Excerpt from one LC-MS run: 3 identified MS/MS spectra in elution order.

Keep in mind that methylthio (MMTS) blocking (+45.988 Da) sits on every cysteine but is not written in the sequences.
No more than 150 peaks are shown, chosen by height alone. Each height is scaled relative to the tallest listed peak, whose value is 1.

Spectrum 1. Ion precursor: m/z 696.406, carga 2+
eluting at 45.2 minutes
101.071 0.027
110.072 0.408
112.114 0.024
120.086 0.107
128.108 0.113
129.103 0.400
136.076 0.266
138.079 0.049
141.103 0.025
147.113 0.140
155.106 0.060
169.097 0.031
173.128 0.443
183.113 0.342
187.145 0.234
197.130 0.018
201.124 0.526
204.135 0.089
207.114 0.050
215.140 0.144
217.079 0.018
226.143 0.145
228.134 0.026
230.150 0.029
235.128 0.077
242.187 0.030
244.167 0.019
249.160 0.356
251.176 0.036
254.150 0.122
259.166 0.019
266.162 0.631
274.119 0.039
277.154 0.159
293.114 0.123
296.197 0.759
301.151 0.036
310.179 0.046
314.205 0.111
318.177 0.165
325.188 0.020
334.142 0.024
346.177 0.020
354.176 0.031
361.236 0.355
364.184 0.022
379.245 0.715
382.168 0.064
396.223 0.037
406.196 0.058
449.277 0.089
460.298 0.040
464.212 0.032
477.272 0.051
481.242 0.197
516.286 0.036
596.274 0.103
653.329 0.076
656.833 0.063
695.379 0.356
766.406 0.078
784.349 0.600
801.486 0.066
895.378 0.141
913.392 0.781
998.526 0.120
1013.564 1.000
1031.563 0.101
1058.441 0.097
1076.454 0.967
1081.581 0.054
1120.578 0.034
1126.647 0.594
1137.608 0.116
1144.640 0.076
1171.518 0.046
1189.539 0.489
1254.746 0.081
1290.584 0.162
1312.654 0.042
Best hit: HKIPDNLNVITK
P(correct): 99%
PTMs: none; Matched intensity: 33%
Annotation: 110.072 (immonium H) | 129.103 (y1-H2O) | 147.113 (y1) | 230.150 (y2-H2O) | 266.162 (b2) | 361.236 (b3-H2O) | 379.245 (b3) | 516.286 (b9 2+) | 653.329 (internal-PDNLNV) | 801.486 (y7) | 1013.564 (y9) | 1031.563 (b9) | 1126.647 (y10) | 1144.640 (b10) | 1254.746 (y11)
Further peaks fit a co-eluting peptide: VTLYESTDYNGK (2+, m/z 695.33): 201.124 (b2) | 204.135 (y2) | 314.205 (b3) | 318.177 (y3) | 477.272 (b4) | 481.242 (y4) | 784.349 (y7) | 913.392 (y8) | 1076.454 (y9) | 1189.539 (y10) | 1290.584 (y11)

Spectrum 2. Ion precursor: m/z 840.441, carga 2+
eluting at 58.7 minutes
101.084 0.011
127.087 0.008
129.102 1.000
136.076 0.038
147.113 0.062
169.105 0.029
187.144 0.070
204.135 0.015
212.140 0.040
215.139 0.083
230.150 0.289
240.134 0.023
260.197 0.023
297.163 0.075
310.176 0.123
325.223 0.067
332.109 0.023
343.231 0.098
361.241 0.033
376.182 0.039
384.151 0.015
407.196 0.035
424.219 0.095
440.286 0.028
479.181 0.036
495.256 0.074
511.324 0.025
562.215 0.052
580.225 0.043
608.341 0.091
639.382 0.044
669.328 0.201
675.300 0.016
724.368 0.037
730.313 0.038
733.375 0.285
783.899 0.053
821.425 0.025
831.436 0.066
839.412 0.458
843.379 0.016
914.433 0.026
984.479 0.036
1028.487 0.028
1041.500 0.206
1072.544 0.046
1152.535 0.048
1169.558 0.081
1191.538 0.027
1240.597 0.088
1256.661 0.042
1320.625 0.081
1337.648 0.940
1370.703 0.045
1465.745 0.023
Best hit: LTKPAQGFNDLANYK
P(correct): 99%
PTMs: none; Matched intensity: 81%
Annotation: 129.102 (y1-H2O) | 136.076 (immonium Y) | 147.113 (y1) | 187.144 (a2) | 212.140 (internal-TK-H2O) | 215.139 (b2) | 230.150 (internal-TK) | 310.176 (y2) | 325.223 (b3-H2O) | 343.231 (b3) | 407.196 (y3-NH3) | 424.219 (y3) | 440.286 (b4) | 495.256 (y4) | 511.324 (b5) | 608.341 (y5) | 639.382 (b6) | 669.328 (y12 2+) | 724.368 (y13-H2O 2+) | 733.375 (y13 2+) | 783.899 (y14 2+) | 831.436 (prec-H2O 2+) | 984.479 (y8) | 1041.500 (y9) | 1072.544 (b10) | 1152.535 (y10-NH3) | 1169.558 (y10) | 1240.597 (y11) | 1256.661 (b12) | 1320.625 (y12-NH3) | 1337.648 (y12) | 1370.703 (b13) | 1465.745 (y13)

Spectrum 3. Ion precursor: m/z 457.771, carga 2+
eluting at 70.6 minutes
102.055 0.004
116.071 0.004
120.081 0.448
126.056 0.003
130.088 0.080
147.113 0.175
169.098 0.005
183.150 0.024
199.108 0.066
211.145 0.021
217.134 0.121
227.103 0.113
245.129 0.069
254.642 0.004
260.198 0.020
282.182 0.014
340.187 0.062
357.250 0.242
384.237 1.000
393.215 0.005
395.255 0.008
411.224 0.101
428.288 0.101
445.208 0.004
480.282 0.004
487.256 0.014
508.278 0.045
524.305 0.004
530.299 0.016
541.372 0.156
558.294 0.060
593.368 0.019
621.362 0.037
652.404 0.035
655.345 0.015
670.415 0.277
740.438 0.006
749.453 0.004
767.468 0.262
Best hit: FPELAPIK
P(correct): 99%
PTMs: none; Matched intensity: 98%
Annotation: 102.055 (immonium E) | 120.081 (immonium F) | 130.088 (y1-NH3) | 147.113 (y1) | 169.098 (internal-AP) | 183.150 (internal-PI-CO) | 199.108 (internal-PE-CO) | 211.145 (internal-PI) | 217.134 (a2) | 227.103 (internal-PE) | 245.129 (b2) | 260.198 (y2) | 282.182 (internal-LAP) | 340.187 (internal-PEL) | 357.250 (y3) | 384.237 (y7 2+) | 411.224 (internal-PELA) | 428.288 (y4) | 487.256 (b4) | 508.278 (internal-PELAP) | 530.299 (a5) | 541.372 (y5) | 558.294 (b5) | 621.362 (internal-PELAPI) | 652.404 (y6-H2O) | 655.345 (b6) | 670.415 (y6) | 749.453 (y7-H2O) | 767.468 (y7)

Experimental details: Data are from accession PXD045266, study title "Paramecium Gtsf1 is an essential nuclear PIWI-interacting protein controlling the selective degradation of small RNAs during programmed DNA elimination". The material is from Paramecium triaurelia. Recorded for this sample: strain: 51; material: whole cells; time: about 1.5 h before onset of autogamy; extract: anti-FLAG immunoprecipitation. Proteolysis: trypsin. Note that the instrument was LTQ Orbitrap Elite.